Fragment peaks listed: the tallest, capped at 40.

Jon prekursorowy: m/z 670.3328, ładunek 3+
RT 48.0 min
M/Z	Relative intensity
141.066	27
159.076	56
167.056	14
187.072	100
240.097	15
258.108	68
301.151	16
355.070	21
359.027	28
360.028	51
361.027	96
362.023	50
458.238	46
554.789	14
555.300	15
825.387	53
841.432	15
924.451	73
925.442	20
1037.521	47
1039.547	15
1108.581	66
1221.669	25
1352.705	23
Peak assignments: 458.238: y4, 825.387: y7 +THE, 924.451: y8 +V, 1037.521: y9 +I, 1108.581: y10 +A, 554.789: y10++, 1221.669: y11 +I, 1352.705: y12 +M, 187.072: b2 +GE, 258.108: b3 +A, 240.097: b3-H2O, 159.076: a2
Peptide candidates:
#1 GEAADGGVMIAIVTHEGPER, probability 90%
Molecular formula: C84H137N25O30S
Error: +4.1 ppm
Matched intensity: 62%
Bonds covered: 9 of 19
Observed mass: 2007.977 Da

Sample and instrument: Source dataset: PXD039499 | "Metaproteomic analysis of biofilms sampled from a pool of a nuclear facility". Conditions of this sample: organism: biofilm bacterial community (Sphingomonas, Caulobacter, Acidovorax); material: biofilm scraped from pool wall; setting: storage pool for radioactive materials in a nuclear facility. Cleaved with trypsin. These spectra were measured on Q Exactive HF.